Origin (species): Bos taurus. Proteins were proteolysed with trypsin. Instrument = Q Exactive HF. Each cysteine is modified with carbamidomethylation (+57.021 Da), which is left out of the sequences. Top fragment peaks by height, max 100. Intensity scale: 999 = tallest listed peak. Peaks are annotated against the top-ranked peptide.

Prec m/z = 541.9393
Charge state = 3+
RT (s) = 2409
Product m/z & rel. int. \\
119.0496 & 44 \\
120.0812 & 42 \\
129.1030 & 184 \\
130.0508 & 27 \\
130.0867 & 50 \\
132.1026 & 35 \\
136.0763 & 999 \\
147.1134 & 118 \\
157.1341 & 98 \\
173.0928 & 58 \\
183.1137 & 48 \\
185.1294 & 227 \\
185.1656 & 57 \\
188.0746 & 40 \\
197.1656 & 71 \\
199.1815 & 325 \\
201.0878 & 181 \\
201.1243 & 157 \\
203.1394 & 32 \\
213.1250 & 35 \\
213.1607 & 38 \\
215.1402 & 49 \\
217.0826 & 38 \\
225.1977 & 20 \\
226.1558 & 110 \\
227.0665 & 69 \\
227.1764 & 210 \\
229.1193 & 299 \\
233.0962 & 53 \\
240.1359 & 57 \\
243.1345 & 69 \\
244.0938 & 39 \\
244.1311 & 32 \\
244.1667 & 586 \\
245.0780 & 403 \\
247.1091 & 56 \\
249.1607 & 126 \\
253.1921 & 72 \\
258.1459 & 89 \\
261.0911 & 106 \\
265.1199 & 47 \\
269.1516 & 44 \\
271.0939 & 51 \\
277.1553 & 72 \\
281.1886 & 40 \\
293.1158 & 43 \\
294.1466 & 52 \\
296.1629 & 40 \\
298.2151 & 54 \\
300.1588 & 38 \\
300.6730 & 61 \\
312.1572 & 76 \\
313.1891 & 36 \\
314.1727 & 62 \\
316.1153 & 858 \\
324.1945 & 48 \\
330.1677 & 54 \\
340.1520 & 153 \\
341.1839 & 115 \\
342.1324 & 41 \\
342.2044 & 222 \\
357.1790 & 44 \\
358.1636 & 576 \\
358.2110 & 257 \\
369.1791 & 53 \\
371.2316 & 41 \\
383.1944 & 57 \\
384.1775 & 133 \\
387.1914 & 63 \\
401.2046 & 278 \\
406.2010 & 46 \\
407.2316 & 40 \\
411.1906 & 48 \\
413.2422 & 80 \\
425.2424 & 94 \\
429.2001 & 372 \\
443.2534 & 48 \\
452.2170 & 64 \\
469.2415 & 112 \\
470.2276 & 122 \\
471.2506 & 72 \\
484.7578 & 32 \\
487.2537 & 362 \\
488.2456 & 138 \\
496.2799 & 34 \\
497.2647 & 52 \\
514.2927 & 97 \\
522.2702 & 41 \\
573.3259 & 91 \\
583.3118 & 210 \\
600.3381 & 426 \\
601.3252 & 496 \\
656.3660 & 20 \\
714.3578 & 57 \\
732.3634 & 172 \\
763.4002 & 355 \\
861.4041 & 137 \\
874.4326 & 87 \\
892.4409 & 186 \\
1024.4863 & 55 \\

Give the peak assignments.
136.0763 (immonium Y); 244.1667 (y2); 601.3252 (b5); 600.3381 (y5); 487.2537 (y4); 763.4002 (y6); 358.2110 (y3); 583.3118 (b5-H2O); 892.4409 (y7); 129.1030 (y1-H2O); 732.3634 (b6); 861.4041 (b7); 249.1607 (internal-YL-CO); 470.2276 (b4-H2O); 147.1134 (y1); 341.1839 (y3-NH3); 469.2415 (y4-H2O); 226.1558 (y2-H2O); 261.0911 (internal-ME); 573.3259 (a5); 258.1459 (b2); 874.4326 (y7-H2O); 277.1553 (internal-YL); 243.1345 (internal-LE); 387.1914 (b3); 300.6730 (y5^2+); 714.3578 (b6-H2O); 240.1359 (b2-H2O); 369.1791 (b3-H2O); 233.0962 (internal-ME-CO); 130.0867 (y1-NH3); 215.1402 (internal-TL); 265.1199 (internal-EY-CO); 406.2010 (internal-EYL); 357.1790 (internal-LEN); 293.1158 (internal-EY); 244.0938 (internal-EN); 244.1311 (y4^2+)

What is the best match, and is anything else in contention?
{"KEETLMEYLENPK": "99%"}

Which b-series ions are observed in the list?
b2, b3, b5, b6 and b7.